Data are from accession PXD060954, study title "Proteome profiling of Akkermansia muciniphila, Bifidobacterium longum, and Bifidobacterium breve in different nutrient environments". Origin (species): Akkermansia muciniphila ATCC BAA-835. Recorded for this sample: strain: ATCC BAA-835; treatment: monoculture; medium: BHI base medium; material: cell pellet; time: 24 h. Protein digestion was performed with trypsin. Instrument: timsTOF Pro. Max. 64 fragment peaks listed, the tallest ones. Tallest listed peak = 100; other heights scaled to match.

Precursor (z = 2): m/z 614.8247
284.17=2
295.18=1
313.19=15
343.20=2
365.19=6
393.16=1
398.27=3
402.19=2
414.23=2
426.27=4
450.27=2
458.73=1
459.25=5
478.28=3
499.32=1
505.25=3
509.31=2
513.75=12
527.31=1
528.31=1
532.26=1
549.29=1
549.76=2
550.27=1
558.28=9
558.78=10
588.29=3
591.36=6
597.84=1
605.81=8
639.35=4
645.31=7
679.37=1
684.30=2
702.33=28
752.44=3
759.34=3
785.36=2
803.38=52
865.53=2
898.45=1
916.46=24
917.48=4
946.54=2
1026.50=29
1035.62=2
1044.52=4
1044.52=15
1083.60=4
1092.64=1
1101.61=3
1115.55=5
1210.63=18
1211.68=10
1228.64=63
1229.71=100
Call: IAQLTGGEHFR
Estimated probability: 50%
Alternatives: IAQITGGEHFR 50%
The I/L forms fit the peaks equally well.
Peaks accounted for, assuming the first:
m/z 459.25: y3 +HFR
m/z 588.29: y4 +E
m/z 645.31: y5 +G
m/z 702.33: y6 +G
m/z 803.38: y7 +T
m/z 402.19: y7^2+
m/z 916.46: y8 +L
m/z 1044.52: y9 +Q
m/z 1115.55: y10 +A
m/z 558.28: y10^2+
m/z 313.19: b3 +IAQ
m/z 426.27: b4 +L
m/z 527.31: b5 +T
m/z 785.36: y7-H2O
m/z 898.45: y8-H2O
m/z 1026.50: y9-H2O
m/z 513.75: y9-H2O^2+
m/z 549.76: y10-NH3^2+
m/z 295.18: b3-H2O
m/z 509.31: b5-H2O
m/z 398.27: a4
m/z 499.32: a5
m/z 605.81: prec-H2O^2+
m/z 1228.64: prec
m/z 343.20: int(QLT)
m/z 414.23: int(AQLT)
m/z 558.78: y10^2+ isotope
Looks chimeric with: HGGIIINQLHK (2+), giving y2 284.17, b4 365.19, b5 478.28, b6 591.36, y5 639.35, y6 752.44, y7 865.53, b9 946.54, b10 1083.60